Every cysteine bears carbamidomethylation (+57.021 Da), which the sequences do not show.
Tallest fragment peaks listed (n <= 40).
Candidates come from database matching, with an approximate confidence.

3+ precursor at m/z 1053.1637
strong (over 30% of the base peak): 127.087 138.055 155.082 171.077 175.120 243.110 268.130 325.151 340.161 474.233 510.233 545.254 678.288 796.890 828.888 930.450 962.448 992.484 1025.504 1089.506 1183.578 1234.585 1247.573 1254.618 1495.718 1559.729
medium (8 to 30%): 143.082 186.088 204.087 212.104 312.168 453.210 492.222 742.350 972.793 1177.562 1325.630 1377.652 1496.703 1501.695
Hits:
1) GGAGPP[Oxidation]GPEGGKGAAGPP[Oxidation]GPP[Oxidation]GAAGTP[Oxidation]GLQGM[Oxidation]P[Oxidation]GER: 35%
Ions assigned:
1025.50: y10-CH4SO
1089.51: y10
127.09: int(GP-CO)
155.08: int(GP)
171.08: int(P[Oxidation]G)
474.23: y4
796.89: y17-CH4SO 2+
962.45: y20 2+
268.13: int(GPP[Oxidation])
545.25: y10 2+
1183.58: y12-CH4SO
930.45: y20-CH4SO 2+
828.89: y17 2+
175.12: y1
1234.59: b16
243.11: b4
510.23: b7
1495.72: y16-CH4SO
1247.57: y12
678.29: y6
1559.73: y16
340.16: b5
1254.62: y13-CH4SO
325.15: int(GPP[Oxidation]G)
742.35: b19-H2O 2+
1177.56: b15
492.22: b7-H2O
312.17: a5
186.09: b3
1501.70: b19
453.21: b6
143.08: int(AA)

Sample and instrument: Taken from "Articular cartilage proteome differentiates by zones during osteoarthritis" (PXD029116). Taxonomy: Homo sapiens. Conditions of this sample: material: articular cartilage; extract: deep zone. For digestion, trypsin was used. Spectra were acquired on Q Exactive.